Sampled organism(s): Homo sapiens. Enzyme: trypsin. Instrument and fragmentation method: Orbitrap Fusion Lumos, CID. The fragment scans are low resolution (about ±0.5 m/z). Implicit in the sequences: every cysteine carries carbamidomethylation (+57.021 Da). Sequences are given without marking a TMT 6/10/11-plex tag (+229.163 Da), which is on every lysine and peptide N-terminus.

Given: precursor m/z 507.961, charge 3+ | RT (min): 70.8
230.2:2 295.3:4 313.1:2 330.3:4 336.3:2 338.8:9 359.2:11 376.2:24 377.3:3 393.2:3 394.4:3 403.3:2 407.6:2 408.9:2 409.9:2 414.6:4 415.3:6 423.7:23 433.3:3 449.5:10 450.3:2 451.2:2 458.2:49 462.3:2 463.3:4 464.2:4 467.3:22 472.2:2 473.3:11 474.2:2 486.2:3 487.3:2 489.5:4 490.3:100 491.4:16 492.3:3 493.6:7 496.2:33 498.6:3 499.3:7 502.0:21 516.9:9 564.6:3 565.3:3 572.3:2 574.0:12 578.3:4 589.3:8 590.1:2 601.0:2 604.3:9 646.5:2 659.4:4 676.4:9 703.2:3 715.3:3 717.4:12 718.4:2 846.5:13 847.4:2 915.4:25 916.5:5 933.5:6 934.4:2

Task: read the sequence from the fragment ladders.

With m/z 507.961 and charge 3+, the precursor has a neutral mass of 1520.861 Da.

The y ions, taken from the C-terminus, build up from water plus a proton (19.018):
y1 376.2: +357.2 = K(+229.16)
y2 490.3: +114.1 = N
y3 589.3: +99.0 = V
y4 676.4: +87.1 = S
From: last y ion; to: whole peptide (MH+); difference: 845.5 = an unassigned stretch

b ions: N-terminus first, starting mass one proton (1.007):
b1 393.2: +392.2 = Y with the terminal +229.16
b3 604.3: +211.1 = a gap consistent with N + P
b4 717.4: +113.1 = L/I
b5 846.5: +129.1 = E
b6 933.5: +87.0 = S
Last b ion to whole peptide (MH+, less water): 570.4 = an unassigned stretch

The steps fix Y[211.1]LESVNK, where a mass stands for residues that they leave open. Any L could be I.

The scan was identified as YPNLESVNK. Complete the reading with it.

The gap of 211.1 is PN, calculated 211.096.
The whole peptide comes to 1520.860 Da, against 1520.861 measured.

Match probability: 0.99
Labelled peaks:
- 376.2: y1
- 490.3: y2
- 589.3: y3
- 676.4: y4
- 338.8: y4^2
- 403.3: y5^2
- 393.2: b1
- 604.3: b3
- 717.4: b4
- 846.5: b5
- 423.7: b5^2
- 933.5: b6
- 467.3: b6^2
- 574.0: b8^2
- 915.4: b6-H2O
- 458.2: b6-H2O^2
- 462.3: a2
- 359.2: b4^2 or y1-NH3
- 473.3: y2-NH3 or b2-NH3
- 516.9: y7^2 or b7^2
- 502.0: precursor-H2O^3
- 377.3: y1 13C
- 491.4: y2 13C
- 718.4: b4 13C
- 847.4: b5 13C
- 934.4: b6 13C